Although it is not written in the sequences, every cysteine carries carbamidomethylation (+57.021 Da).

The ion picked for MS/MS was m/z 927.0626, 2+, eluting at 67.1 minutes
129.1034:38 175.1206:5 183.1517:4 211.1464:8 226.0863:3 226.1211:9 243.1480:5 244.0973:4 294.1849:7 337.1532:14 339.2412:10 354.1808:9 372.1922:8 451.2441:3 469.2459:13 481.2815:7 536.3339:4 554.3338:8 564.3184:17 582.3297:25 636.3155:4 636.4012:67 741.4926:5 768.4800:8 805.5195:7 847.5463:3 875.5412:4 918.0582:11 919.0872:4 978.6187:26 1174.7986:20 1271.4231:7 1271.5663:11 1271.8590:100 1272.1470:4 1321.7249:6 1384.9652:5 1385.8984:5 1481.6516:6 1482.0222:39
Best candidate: ENKPLPPVPIPNLVGIR [strong, 90%]
Elemental formula: C86H145N23O22
Theoretical neutral mass: 1852.0935 Da
Precursor error: +9.3 ppm
Bond coverage: 7 of 16
Fragment annotation: 636.4012 y12++ | 978.6187 y9+ | 582.3297 b5+ | 564.3184 b5-H2O+ | 469.2459 b4+ | 918.0582 precursor-H2O++ | 339.2412 int. KPL | 354.1808 b3-H2O+ | 372.1922 b3+ | 768.4800 y7+ | 554.3338 a5+ | 481.2815 int. PNLVG | 294.1849 int. PPV | 805.5195 y15++ | 175.1206 y1+ | 244.0973 b2+ | 226.0863 b2-H2O+

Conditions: Organism: Homo sapiens. Proteins were proteolysed with trypsin. Fragmented by HCD.